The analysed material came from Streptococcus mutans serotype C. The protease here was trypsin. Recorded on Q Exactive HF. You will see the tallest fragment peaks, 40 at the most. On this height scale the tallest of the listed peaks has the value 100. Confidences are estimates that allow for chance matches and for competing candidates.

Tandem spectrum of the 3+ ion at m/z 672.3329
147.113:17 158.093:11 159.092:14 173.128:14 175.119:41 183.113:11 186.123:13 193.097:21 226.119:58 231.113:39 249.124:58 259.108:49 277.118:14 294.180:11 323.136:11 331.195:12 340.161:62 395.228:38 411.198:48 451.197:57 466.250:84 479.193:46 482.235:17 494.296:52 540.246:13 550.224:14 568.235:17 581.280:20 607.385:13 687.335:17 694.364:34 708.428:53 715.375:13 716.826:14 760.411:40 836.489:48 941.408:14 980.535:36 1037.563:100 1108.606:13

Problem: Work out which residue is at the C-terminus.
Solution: K = lysine.

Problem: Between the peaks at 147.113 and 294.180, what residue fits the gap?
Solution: The distance between the peaks is 147.067, which fits the residue mass of phenylalanine (F), 147.068.

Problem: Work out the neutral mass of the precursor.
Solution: Taking the proton mass 1.00728 off the m/z and then multiplying by 3 gives 2013.977 Da.

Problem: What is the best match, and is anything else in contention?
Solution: EFGYAPQNAGGSGATIVTFK [secure, 99%]

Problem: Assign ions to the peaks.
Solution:
y1	147.113
y2	294.180
y3	395.228
y4	494.296
y5	607.385
y6	708.428
y8	836.489
y10	980.535
y11	1037.563
y12	1108.606
b2	277.118
b5	568.235
y15-H2O++	715.375
b2-H2O	259.108
b4-H2O	479.193
b5-H2O	550.224
a2	249.124
a5	540.246
PQ internal	226.119
PQN internal	340.161
APQN internal	411.198

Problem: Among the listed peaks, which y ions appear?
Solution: y1, y2, y3, y4, y5, y6, y8, y10, y11 and y12.

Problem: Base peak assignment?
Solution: The ion at m/z 1037.563 is y11, corresponding to the last 11 residues (GGSGATIVTFK), charge 1+.